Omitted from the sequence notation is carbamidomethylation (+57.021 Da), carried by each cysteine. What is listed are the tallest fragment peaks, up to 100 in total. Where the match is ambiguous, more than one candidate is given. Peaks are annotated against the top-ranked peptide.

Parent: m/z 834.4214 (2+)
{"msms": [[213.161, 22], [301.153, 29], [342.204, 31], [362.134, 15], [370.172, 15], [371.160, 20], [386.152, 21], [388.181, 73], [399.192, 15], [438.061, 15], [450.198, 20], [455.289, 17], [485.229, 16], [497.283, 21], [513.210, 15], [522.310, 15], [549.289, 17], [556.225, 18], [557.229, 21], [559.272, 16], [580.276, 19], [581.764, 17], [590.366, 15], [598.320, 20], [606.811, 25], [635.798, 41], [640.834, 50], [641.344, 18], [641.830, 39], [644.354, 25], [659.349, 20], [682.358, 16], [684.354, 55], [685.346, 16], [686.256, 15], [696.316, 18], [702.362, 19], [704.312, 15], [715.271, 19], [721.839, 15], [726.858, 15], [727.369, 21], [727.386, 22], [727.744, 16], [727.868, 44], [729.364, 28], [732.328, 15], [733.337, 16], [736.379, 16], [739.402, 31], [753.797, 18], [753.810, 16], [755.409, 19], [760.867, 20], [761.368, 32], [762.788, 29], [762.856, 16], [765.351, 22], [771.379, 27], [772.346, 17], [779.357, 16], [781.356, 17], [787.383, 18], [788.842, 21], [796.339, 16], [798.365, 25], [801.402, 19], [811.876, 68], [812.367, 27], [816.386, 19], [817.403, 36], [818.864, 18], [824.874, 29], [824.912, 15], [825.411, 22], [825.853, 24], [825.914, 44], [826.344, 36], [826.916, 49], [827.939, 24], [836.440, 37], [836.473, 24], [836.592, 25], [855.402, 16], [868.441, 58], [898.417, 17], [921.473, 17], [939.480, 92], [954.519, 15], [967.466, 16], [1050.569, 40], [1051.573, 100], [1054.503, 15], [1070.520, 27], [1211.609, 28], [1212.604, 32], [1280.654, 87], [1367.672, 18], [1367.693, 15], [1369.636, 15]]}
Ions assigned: b(3) (301.153), b(4)-H2O (370.172), b(4)-NH3 (371.160), b(4) (388.181), b(5) (485.229), b(6) (598.320), y(11)²⁺ (640.834), y(12)²⁺ (684.354), b(7) (729.364), y(6) (739.402), precursor-H2O²⁺ (825.411), precursor-NH3²⁺ (825.914), y(7) (868.441), y(8)-H2O (921.473), y(8) (939.480), y(9) (1070.520), y(11) (1280.654), y(12) (1367.693)
Candidates:
1) SNVSPLMAEQYTVTK, probability 0.99
Mass error: +2.8 ppm
Share of listed intensity explained: 27%
Bonds covered: 7 of 14
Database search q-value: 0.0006
Neutral mass: 1666.828 Da

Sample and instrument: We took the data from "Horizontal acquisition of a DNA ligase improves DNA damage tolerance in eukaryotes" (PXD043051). The biological source of the sample is Adineta vaga. Sample details: material: whole animal soluble protein extract. The proteins had been digested by trypsin. Acquired on timsTOF Pro.